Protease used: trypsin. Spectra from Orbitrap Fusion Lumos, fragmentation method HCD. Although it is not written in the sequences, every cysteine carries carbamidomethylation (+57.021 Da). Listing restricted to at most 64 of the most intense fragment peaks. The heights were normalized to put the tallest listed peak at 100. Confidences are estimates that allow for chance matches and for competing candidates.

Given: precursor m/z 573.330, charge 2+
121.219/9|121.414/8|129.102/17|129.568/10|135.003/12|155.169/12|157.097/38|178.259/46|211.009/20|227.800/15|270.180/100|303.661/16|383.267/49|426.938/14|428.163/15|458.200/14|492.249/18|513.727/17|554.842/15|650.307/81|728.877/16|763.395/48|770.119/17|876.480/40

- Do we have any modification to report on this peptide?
  Yes, modified as follows: carbamylation on the N-terminus.

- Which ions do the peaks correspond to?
    492.25 y(5)
  650.31 y(7)
  763.40 y(8)
  876.48 y(9)
  157.10 b(1)
  270.18 b(2)
  383.27 b(3)
  129.10 a(1)

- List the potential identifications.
  #1 (carb)-LLLLGTSNSGK	highly likely, 90%

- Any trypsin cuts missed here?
  No.

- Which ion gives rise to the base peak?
  The peak at m/z 270.180 belongs to b(2), i.e. the first 2 residues (LL), charge 1+.

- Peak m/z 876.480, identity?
  m/z 876.480 is y(9): the last 9 residues (LLGTSNSGK), charge 1+.

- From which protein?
  Guanine nucleotide-binding protein G(z) subunit alpha (Gnaz, O70443), residues 36 to 46.